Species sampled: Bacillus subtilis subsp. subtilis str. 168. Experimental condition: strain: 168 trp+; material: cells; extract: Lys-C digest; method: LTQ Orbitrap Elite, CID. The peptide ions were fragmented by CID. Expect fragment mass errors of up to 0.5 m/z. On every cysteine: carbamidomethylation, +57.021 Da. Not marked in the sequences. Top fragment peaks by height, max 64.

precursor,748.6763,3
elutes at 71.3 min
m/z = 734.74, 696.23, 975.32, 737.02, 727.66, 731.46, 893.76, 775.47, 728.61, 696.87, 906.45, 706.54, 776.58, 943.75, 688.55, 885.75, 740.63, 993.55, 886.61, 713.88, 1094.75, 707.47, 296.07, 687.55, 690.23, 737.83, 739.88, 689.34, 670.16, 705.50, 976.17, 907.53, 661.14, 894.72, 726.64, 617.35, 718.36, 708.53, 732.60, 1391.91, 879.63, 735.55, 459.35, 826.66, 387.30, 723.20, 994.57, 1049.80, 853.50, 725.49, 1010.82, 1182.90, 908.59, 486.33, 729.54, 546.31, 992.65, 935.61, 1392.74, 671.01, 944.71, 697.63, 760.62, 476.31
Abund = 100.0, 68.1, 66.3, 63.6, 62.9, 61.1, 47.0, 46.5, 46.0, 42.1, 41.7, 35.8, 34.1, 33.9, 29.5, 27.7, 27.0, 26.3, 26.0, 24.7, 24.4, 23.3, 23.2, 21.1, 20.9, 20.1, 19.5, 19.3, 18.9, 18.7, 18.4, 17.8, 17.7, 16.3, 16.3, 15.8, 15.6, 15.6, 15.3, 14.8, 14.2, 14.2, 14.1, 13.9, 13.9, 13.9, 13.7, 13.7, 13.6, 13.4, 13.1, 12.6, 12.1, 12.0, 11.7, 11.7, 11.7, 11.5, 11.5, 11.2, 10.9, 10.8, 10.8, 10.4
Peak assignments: y5 (617.35) | y6 (688.55) | y7 (775.47) | y8 (906.45) | y9 (993.55) | y10 (1094.75) | y13 (1391.91) | y14(2+) (760.62) | y16(2+) (885.75) | b5 (725.49) | b6 (853.50) | b11(2+) (670.16) | b16(2+) (943.75) | b18(2+) (1049.80) | y13-18(2+) (687.55) | y18(3+) or y13(2+) (696.23) | y8 M+1 (907.53) | y9 M+1 (994.57) | y13 M+1 (1392.74)
Hits:
1. [Carbamyl]-DH[Oxidation]YSYKPAETSMSAEELVK [outside chance]
2. [Carbamyl]-DHYSYKPAETSM[Oxidation]SAEELVK [outside chance]
3. [Carbamyl]-DHYSYKP[Oxidation]AETSMSAEELVK [outside chance]
Too few site-determining ions to place the modification firmly.